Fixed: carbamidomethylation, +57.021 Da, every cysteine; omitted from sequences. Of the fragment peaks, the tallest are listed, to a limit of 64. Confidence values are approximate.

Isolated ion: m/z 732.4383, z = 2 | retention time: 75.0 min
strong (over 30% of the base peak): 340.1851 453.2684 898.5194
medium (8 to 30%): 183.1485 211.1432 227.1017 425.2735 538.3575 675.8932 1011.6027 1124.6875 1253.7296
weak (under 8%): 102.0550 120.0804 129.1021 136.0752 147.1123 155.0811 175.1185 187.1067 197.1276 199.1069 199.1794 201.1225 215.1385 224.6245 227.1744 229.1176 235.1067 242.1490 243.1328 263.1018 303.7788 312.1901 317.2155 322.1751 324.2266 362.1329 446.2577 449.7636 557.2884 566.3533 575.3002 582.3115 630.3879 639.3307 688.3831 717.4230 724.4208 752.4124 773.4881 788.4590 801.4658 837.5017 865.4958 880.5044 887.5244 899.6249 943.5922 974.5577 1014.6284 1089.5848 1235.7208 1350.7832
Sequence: LPEIIPILEEGLK, secure, 99%
Formula: C69H118N14O20 | Explained intensity: 86% | Protein: EIF-2-alpha kinase activator GCN1-like (LOC116287287, A0A6P8H2I4) | Observed mass: 1462.862 Da | Order taken from the database: G11-L12
Annotation: imm. E 102.06; y1-H2O 129.10; y1 147.11; a2 183.15; internal-PE-CO 199.11; internal-II-CO 199.18; b2 211.14; internal-EI-CO 215.14; internal-PE 227.10; internal-II 227.17; internal-EI 243.13; a3 312.19; y3 317.22; b3-H2O 322.18; internal-IIP 324.23; b3 340.19; a4 425.27; y4 446.26; y8(2+) 449.76; b4 453.27; a5 538.36; y5-H2O 557.29; b5 566.35; y5 575.30; internal-PILEE 582.31; internal-PILEEG 639.33; y12(2+) 675.89; y6 688.38; y7 801.47; y8-H2O 880.50; y8 898.52; y9 1011.60; y10 1124.69; y11-H2O 1235.72; y11 1253.73; y12 1350.78

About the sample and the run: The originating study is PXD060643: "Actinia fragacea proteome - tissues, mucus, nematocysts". The sample material stems from Actinia fragacea. Experimental condition: extract: SDT buffer protein extract, trypsin digest. The proteins underwent trypsin digestion. Fragmentation by HCD; spectra measured on Q Exactive HF.